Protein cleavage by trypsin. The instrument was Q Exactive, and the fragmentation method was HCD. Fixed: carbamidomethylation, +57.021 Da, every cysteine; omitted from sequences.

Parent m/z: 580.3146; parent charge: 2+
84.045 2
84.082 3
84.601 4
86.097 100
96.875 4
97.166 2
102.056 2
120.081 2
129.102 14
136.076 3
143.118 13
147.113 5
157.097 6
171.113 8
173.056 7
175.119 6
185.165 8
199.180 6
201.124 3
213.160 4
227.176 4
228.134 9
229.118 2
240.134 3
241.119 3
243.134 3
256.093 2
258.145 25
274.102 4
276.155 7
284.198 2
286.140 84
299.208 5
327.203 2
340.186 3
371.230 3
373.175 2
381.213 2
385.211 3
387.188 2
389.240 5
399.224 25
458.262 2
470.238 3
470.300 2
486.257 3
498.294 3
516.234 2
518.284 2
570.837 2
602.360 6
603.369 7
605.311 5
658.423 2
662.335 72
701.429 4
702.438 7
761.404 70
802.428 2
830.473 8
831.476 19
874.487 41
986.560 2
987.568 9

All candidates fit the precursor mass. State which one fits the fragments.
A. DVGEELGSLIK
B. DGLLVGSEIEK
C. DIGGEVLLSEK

Option B.

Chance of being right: 99%
Fragment assignments: 147.113 y(1); 276.155 y(2); 389.240 y(3); 518.284 y(4); 605.311 y(5); 662.335 y(6); 761.404 y(7); 874.487 y(8); 987.568 y(9); 173.056 b(2); 286.140 b(3); 399.224 b(4); 498.294 b(5); 129.102 y(1)-H2O; 371.230 y(3)-H2O; 258.145 a(3); 470.300 a(5); 157.097 int VG; 185.165 int LV-CO; 199.180 int LL-CO; 213.160 int LV; 227.176 int LL; 243.134 int EI; 256.093 int GSE-H2O; 274.102 int GSE; 284.198 int GLL; 373.175 int VGSE; 387.188 int GSEI; 84.045 E-H2O immonium; 84.082 K-NH3 immonium; 86.097 L/I immonium; 102.056 E immonium
Likely interfering peptide: GLGVEVTQVVR, 2+, precursor 578.84. Ions: 171.113 b(2); 175.119 y(1); 228.134 b(3); 327.203 b(4); 602.360 y(5); 701.429 y(6); 830.473 y(7); 986.560 y(9)